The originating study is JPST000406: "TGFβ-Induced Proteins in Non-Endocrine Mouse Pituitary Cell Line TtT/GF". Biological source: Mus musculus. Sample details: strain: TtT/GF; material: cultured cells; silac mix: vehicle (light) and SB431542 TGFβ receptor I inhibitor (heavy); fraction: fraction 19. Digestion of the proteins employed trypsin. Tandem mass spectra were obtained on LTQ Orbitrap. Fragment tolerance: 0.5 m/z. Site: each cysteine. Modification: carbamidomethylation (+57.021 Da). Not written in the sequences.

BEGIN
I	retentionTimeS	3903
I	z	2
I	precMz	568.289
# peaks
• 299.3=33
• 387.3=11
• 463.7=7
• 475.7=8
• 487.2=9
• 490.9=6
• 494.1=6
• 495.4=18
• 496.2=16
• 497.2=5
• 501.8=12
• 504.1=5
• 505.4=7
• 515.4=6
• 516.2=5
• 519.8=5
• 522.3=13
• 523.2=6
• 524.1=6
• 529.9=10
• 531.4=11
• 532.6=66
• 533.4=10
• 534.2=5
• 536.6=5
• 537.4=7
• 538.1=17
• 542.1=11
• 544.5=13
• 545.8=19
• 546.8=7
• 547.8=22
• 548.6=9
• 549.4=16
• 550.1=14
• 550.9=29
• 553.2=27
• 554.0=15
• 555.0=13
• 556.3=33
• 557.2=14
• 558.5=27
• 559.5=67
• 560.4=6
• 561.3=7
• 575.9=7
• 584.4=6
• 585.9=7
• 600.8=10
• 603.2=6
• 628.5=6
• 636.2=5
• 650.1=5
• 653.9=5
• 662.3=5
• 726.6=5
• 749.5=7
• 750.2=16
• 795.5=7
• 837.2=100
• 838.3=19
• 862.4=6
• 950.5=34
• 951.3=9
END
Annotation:
  299.3 b3
  475.7 y7++
  559.5 parent-H2O++
  603.2 y4
  750.2 y5
  837.2 y6
  838.3 y6 isotope
  950.5 y7
  951.3 y7 isotope
ID: NAISFQMYR(+6.02)
Posterior probability: 0.99
Modifications: a heavy SILAC label on R9
Formula: C44[13C]6H76N14O14S
Intensity explained: 31%
Source protein: Enoyl-CoA delta isomerase 2 (Eci2, Q9WUR2)
Protein positions: 160-168
Order not fixed by the main ion series: N1-A2, Q6-R9